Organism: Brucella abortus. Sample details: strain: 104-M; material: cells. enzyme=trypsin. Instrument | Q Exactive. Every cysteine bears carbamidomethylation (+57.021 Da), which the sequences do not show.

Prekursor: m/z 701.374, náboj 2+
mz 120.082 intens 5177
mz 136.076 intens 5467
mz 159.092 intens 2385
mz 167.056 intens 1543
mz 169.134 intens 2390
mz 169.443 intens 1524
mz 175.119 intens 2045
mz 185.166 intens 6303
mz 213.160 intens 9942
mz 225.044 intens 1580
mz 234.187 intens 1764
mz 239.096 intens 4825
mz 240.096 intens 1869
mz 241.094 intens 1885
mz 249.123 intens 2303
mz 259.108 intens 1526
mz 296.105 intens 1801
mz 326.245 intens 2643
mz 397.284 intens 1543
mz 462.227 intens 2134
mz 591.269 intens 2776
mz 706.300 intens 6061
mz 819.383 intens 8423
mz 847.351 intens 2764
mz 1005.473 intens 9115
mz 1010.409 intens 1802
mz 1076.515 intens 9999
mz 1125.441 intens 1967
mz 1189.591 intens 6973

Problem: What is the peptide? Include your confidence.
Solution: VLLAWLDESEAR - 99%

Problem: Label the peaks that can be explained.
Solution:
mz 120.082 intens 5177 ?
mz 136.076 intens 5467 ?
mz 159.092 intens 2385 immonium W
mz 167.056 intens 1543 ?
mz 169.134 intens 2390 ?
mz 169.443 intens 1524 ?
mz 175.119 intens 2045 y1
mz 185.166 intens 6303 a2
mz 213.160 intens 9942 b2
mz 225.044 intens 1580 ?
mz 234.187 intens 1764 ?
mz 239.096 intens 4825 ?
mz 240.096 intens 1869 ?
mz 241.094 intens 1885 ?
mz 249.123 intens 2303 ?
mz 259.108 intens 1526 ?
mz 296.105 intens 1801 ?
mz 326.245 intens 2643 b3
mz 397.284 intens 1543 b4
mz 462.227 intens 2134 y4
mz 591.269 intens 2776 y5
mz 706.300 intens 6061 y6
mz 819.383 intens 8423 y7
mz 847.351 intens 2764 ?
mz 1005.473 intens 9115 y8
mz 1010.409 intens 1802 ?
mz 1076.515 intens 9999 y9
mz 1125.441 intens 1967 ?
mz 1189.591 intens 6973 y10

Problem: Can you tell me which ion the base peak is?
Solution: You are looking at y9 at m/z 1076.515, which corresponds to the last 9 residues (AWLDESEAR), charge 1+.

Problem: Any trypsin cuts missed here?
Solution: Missed sites: 0.